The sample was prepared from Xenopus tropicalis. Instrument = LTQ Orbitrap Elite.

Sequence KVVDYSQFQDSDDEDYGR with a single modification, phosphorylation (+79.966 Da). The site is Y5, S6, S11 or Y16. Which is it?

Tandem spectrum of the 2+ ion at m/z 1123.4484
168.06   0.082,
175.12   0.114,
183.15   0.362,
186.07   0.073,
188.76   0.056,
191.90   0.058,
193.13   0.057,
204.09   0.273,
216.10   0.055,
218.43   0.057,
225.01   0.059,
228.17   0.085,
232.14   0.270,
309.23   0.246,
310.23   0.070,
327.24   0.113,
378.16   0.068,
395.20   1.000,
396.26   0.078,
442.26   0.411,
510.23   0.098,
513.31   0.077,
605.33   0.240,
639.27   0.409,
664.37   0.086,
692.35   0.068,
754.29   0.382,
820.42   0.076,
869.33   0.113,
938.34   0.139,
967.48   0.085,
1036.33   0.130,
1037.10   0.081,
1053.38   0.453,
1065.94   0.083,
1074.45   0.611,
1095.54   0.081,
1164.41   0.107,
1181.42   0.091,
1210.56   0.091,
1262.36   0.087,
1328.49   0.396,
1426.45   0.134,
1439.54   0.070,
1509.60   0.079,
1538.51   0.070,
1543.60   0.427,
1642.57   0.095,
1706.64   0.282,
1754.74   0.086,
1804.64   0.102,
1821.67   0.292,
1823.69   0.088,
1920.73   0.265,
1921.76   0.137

On the basis of b8 at 967.48, y8 at 1036.33 and b10 at 1210.56, the site that fits is S11, not S6. It is S11, and not Y16, that fits y3 at 395.20, y5 at 639.27 and y6 at 754.29. The assignment to S11 agrees with b5 at 605.33, y8 at 1036.33 and b10 at 1210.56, while the assignment to Y5 does not. Result: site S11, KVVDYSQFQDS[Phospho]DDEDYGR.

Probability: 99%
What each peak is:
175.12: y1
216.10: int(SQ)
228.17: b2
232.14: y2
309.23: b3-18
310.23: b3-18 M+1
327.24: b3
378.16: int(VDY)
395.20: y3
442.26: b4
510.23: y4
605.33: b5
639.27: y5
692.35: b6
754.29: y6
820.42: b7
869.33: y7
938.34: y8-98
967.48: b8
1036.33: y8
1053.38: y9-98
1074.45: parent-98^2
1095.54: b9
1181.42: y10-98
1210.56: b10
1262.36: y10-17
1328.49: y11-98
1543.60: y13-98
1706.64: y14-98
1804.64: y14
1821.67: y15-98
1920.73: y16-98
1921.76: y16-98 M+1